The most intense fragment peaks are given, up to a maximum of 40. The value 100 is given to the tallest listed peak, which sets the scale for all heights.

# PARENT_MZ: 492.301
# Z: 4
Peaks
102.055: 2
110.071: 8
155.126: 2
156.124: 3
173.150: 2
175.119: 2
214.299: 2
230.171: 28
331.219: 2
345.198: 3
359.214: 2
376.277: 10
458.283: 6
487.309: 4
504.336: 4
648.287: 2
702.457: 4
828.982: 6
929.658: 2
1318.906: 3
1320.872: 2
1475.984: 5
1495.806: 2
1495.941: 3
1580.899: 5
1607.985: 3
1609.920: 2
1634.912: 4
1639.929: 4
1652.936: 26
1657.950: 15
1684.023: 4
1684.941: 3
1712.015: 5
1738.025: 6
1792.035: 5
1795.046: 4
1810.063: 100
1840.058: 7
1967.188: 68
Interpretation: (tmt)-EC(cam)EVK(tmt)K(tmt)EK(tmt)
Chance of being right: 90%
Modified residues: a TMT 6/10/11-plex tag on the N-terminus, carbamidomethylation on C2, a TMT 6/10/11-plex tag on K5, a TMT 6/10/11-plex tag on K6 and a TMT 6/10/11-plex tag on K8
Calculated mass: 1965.1740 Da
Share of listed intensity explained: 15%
Cleavages seen: 3 of 7
From protein: Scaffold attachment factor B2 (SAFB2, Q14151)
Position in protein: 497-504
Neutral mass: 1965.175 Da
Order not fixed by the main ion series: C2-E3, V4-E7
Fragment matches:
m/z 102.06: immonium E
m/z 230.17: whole tag
m/z 331.22: a1
m/z 359.21: b1
m/z 376.28: y1
m/z 487.31: y2-H2O
m/z 648.29: b3
m/z 1318.91: y5
m/z 1607.99: y7

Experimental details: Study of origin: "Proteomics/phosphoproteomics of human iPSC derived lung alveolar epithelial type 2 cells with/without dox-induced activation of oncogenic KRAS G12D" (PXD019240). Sample origin: Homo sapiens. Experimental condition: strain: iPSC line with NKX2-1 GFP and SFTPC tdTomato reporters; material: iPSC-derived alveolar epithelial type 2 cells; genotype: doxycycline-inducible KRAS G12D in AAVS1; extract: whole proteome; tmt mix: doxycycline vs vehicle. Proteins were cut into peptides with trypsin. What were the spectra measured on? Q Exactive HF-X. Fragments with a clear isotope pattern were recalculated as singly charged ions.